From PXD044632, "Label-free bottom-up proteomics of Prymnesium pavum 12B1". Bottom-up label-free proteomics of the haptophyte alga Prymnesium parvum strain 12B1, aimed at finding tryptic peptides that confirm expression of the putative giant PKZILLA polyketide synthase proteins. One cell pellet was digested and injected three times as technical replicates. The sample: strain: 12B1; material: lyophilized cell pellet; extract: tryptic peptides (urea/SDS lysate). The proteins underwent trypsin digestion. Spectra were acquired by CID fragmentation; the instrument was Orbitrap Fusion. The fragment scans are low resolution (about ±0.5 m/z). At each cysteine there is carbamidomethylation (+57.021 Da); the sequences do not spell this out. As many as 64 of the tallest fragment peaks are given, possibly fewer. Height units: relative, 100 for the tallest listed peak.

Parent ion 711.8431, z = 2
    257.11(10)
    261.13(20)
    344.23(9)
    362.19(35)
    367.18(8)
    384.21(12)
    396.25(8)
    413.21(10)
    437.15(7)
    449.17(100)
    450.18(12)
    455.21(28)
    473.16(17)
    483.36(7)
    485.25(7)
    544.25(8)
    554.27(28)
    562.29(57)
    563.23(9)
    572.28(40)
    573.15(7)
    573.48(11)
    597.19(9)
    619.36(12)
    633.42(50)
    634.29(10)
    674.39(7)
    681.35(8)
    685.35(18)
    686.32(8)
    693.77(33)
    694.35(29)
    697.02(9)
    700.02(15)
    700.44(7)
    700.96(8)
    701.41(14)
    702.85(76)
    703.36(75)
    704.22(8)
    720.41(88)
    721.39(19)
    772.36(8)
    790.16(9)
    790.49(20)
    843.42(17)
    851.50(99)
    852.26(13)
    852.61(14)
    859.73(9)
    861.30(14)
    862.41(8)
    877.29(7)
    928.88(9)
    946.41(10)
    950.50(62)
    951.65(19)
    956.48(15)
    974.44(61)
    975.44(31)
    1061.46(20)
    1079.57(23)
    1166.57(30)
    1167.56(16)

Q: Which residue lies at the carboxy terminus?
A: Lysine, K.

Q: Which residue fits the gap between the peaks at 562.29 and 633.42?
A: Measured gap 71.13 versus residue mass 71.04: a match to alanine (A).

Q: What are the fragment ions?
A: 449.17 [y5], 851.50 [y9], 720.41 [y8], 702.85 [parent-H2O²⁺], 950.50 [y10], 974.44 [b11], 562.29 [y6], 633.42 [y7], 572.28 [b7], 362.19 [y4], 975.44 [b11 13C], 1166.57 [y12], 554.27 [b7-H2O], 455.21 [b6-H2O], 1079.57 [y11], 261.13 [y3], 1061.46 [b12], 721.39 [y8 13C], 951.65 [y10 13C], 685.35 [b8-H2O], 473.16 [b6], 843.42 [b10-H2O], 1167.56 [y12 13C], 956.48 [b11-H2O], 861.30 [b10], 619.36 [y13²⁺], 450.18 [y5 13C], 257.11 [b4], 634.29 [y7 13C], 344.23 [b5 or y4-H2O], 563.23 [y6 13C], 686.32 [b8-H2O 13C], 772.36 [b9-H2O], 862.41 [b10 13C], 674.39 [y15-H2O²⁺], 573.15 [b7 13C]

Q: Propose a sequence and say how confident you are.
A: GGAASEVMSALSTGGK (99%)